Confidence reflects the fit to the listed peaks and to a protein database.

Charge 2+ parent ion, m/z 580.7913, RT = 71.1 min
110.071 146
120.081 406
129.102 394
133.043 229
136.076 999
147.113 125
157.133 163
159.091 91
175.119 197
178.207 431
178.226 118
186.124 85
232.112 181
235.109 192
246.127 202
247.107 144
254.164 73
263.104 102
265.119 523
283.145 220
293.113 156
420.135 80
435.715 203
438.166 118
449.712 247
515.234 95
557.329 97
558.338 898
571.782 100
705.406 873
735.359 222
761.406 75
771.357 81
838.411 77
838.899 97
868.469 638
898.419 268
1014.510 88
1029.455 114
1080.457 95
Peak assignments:
| m/z | ion |
|---|---|
| 175.119 | y1 |
| 558.338 | y5 |
| 705.406 | y6 |
| 868.469 | y7 |
| 293.113 | b2 |
| 1014.510 | y8-17 |
| 438.166 | b3-18 |
| 265.119 | a2 |
| 571.782 | parent-18^2 |
| 120.081 | immonium F |
| 136.076 | immonium Y |
ID: EYYFGQVVR [very strong, 99%]
Mods: none
Elemental formula: C55H77N13O15
Error: +1.6 ppm
Cleavages seen: 4 of 8
Order taken from the database: E1-Y2, G5-V8

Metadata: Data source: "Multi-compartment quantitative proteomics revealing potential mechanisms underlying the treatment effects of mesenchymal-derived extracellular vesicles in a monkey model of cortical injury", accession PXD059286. The sample comes from Macaca mulatta. Sample conditions: material: depleted plasma; health: cortical injury of primary motor cortex; time: 14 days after injury (before second infusion). Protein digestion was performed with trypsin. Instrument: Orbitrap Fusion Lumos, HCD.